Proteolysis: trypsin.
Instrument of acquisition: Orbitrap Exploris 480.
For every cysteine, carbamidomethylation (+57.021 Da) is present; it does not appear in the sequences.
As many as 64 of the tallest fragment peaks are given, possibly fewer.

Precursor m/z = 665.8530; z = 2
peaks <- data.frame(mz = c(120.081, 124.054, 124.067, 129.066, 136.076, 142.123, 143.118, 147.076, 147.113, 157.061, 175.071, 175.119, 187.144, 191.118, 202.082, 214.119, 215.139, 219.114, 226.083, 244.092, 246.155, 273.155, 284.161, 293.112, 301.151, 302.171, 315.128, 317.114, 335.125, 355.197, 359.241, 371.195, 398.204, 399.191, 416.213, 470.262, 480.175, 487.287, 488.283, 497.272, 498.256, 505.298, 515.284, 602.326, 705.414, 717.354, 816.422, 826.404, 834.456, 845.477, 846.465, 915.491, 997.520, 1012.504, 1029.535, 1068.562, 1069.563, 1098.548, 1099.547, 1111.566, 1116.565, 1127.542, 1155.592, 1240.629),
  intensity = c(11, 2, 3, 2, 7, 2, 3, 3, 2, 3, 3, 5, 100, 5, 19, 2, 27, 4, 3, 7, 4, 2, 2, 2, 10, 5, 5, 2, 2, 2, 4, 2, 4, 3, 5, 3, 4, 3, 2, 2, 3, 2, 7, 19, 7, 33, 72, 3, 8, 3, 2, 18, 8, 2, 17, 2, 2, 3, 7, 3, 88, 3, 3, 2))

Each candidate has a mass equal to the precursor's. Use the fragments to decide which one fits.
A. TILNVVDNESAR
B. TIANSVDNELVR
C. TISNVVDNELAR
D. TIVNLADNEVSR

Answer: C

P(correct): 0.99
Marked peaks:
  187.144 a2
  1116.565 y10
  816.422 y7
  717.354 y6
  215.139 b2
  602.326 y5
  202.082 internal SN
  915.491 y8
  1029.535 y9
  301.151 internal SNV
  515.284 b5
  244.092 internal NE
  1099.547 y10-17
  416.213 b4
  302.171 b3
  175.119 y1
  398.204 b4-18
  359.241 y3
  246.155 y2
  1098.548 y10-18
  226.083 internal NE-18
  498.256 b5-17
  487.287 a5
  399.191 b4-17
  284.161 b3-18
  1012.504 y9-17
  488.283 y4
  497.272 b5-18
  214.119 internal NV
Probable second peptide in the scan: SSSAYESLTSAVK, 2+, precursor 665.33. Ions: y1 147.113, b2 175.071, y5 505.298, y7 705.414, y8 834.456, y9 997.520, y10 1068.562, y11 1155.592